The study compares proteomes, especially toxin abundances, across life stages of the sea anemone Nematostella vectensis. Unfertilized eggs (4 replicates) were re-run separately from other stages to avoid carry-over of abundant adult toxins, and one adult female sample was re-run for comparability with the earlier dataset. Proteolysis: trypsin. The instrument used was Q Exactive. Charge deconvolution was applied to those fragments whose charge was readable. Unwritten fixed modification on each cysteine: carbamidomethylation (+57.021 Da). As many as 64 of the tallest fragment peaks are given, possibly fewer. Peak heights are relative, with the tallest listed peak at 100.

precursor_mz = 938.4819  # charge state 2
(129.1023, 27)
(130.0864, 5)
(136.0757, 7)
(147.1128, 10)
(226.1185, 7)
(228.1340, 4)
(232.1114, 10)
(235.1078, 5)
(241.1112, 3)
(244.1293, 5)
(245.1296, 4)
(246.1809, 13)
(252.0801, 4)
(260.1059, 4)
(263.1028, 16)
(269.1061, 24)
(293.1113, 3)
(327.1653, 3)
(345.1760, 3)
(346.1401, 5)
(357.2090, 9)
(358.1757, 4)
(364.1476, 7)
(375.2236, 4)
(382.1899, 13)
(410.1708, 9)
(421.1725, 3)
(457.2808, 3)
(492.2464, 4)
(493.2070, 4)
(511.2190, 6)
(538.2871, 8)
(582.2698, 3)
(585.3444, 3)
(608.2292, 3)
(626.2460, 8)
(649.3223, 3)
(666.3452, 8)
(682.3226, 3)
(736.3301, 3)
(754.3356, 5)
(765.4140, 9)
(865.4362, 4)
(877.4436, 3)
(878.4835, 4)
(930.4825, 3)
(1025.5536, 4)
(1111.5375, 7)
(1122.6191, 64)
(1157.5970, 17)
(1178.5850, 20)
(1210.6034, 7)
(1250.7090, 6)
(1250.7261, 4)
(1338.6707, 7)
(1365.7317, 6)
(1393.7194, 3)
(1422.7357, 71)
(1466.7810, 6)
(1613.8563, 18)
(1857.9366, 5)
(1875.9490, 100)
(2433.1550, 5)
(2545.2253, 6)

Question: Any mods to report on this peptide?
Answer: The answer is no.

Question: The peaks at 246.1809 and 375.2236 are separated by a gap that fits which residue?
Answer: They sit 129.0427 apart, and that matches glutamate (E) (residue mass 129.0426).

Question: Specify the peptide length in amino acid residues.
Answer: Residue count: 15.

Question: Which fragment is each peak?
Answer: y1 147.11, y2 246.18, y3 375.22, y4 538.29, y5 666.35, y6 765.41, y9 1122.62, y10 1250.71, y11 1365.73, y12 1466.78, y13 1613.86, b2 263.10, b3 410.17, b4 511.22, b5 626.25, b6 754.34, b9 1111.54, b10 1210.60, b11 1338.67, y1-H2O 129.10, y1-NH3 130.09, y3-H2O 357.21, y5-NH3 649.32, b4-H2O 493.21, b5-H2O 608.23, b6-H2O 736.33, a2 235.11, prec 1875.95, int. VQ 228.13, int. DK 244.13, int. PF 245.13, int. YE 293.11, int. TDK-H2O 327.17, int. TDK 345.18, int. DFT-H2O 346.14, int. DFT 364.15, int. QYE 421.17, int. PFIV 457.28, int. FTDK 492.25, imm. Y 136.08

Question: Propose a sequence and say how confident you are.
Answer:
#1 FDFTDKPFIVQYEVK (confident)

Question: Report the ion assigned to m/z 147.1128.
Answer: Peak m/z 147.1128 -> y1: the last residue (K), charge 1+.

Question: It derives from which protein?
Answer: Calnexin (NEMVEDRAFT_v1g80092, A7RFV3), residues 57 to 71.

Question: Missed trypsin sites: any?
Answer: The peptide contains none.

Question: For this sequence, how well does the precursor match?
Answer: theoretical_mz=938.4800; error=+2.0 ppm.